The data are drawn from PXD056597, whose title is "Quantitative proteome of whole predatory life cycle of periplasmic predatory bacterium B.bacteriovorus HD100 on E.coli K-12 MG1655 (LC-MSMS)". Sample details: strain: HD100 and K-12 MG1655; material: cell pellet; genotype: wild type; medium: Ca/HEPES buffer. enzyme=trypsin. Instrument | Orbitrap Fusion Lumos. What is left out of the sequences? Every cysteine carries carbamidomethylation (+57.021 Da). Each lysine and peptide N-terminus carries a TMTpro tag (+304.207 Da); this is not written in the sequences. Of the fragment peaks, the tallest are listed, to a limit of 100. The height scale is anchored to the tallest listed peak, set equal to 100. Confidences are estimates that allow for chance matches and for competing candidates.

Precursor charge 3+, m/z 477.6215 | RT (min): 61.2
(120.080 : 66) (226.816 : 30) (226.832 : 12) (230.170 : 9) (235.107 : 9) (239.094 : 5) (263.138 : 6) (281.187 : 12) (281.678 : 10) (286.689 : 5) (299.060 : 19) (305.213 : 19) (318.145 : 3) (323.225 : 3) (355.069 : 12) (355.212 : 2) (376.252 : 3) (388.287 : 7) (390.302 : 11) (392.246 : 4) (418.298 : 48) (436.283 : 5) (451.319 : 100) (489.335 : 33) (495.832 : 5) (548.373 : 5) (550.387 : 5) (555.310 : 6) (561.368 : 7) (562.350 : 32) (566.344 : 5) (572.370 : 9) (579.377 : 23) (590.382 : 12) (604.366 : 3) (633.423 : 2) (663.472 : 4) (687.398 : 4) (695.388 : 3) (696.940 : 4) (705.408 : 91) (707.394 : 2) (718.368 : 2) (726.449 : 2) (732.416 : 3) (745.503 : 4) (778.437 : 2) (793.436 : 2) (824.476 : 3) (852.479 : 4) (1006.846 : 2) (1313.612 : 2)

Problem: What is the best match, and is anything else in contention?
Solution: IATDFQK 0.99

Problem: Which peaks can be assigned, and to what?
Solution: y1 (451.32), y2 (579.38), y3 (726.45), b1 (418.30), b2 (489.34), b3 (590.38), b4 (705.41), b5 (852.48), y2-H2O (561.37), y2-NH3 (562.35), y2-NH3++ (281.68), y3-NH3++ (355.21), b3-H2O (572.37), b4-H2O (687.40), a1 (390.30), F immonium (120.08), intact tag (305.21)